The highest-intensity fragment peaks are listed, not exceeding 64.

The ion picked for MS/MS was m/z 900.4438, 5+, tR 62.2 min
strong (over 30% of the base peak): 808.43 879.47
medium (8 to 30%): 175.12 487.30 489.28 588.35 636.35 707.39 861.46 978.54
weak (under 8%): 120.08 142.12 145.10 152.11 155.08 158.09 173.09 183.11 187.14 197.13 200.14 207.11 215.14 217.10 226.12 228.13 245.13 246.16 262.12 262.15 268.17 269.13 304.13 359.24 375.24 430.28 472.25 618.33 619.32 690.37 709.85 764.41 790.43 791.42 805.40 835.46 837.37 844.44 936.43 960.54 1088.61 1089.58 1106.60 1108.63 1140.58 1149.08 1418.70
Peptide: FQDAYYQSPETRLRFMRAMHGMTKLTAC[+57.0215]QVATAFNLSR selected as M+1
Conf.: 50%
Close rivals: FQ[+0.9840]DAYYQSPETRLRFMRAMHGMTKLTAC[+57.0215]QVATAFNLSR [20%]; FQDAYYQ[+0.9840]SPETRLRFMRAMHGMTKLTAC[+57.0215]QVATAFNLSR [15%]
Protein: Probable bifunctional dTTP/UTP pyrophosphatase/methyltransferase protein (ASMTL, O95671)
Position in protein: 414-451
Organism: Homo sapiens
Measured neutral mass: 4497.183 Da (M+1 peak)
Fragment matches, assuming the first:
- immonium F, 120.08
- internal TA-CO, 145.10
- internal TA-H2O, 155.08
- y1-NH3+, 158.09
- internal TA, 173.09
- y1+, 175.12
- internal LT-CO, 187.14
- internal LT-H2O, 197.13
- internal QV-CO, 200.14
- internal LT, 215.14
- internal QV, 228.13
- y2-NH3+, 245.13
- internal FN, 262.12
- y2+, 262.15
- y3+, 375.24
- y4-NH3+, 472.25
- y4+, 489.28
- y5-NH3+, 619.32
- y5+, 636.35
- y6-NH3+, 690.37
- y6+, 707.39
- y7-H2O+, 790.43
- y7+, 808.43
- y8-H2O+, 861.46
- y8+, 879.47
- y9-H2O+, 960.54
- y9+, 978.54
- y10+, 1106.60

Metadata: Species sampled: Homo sapiens. Fragmentation mode: HCD.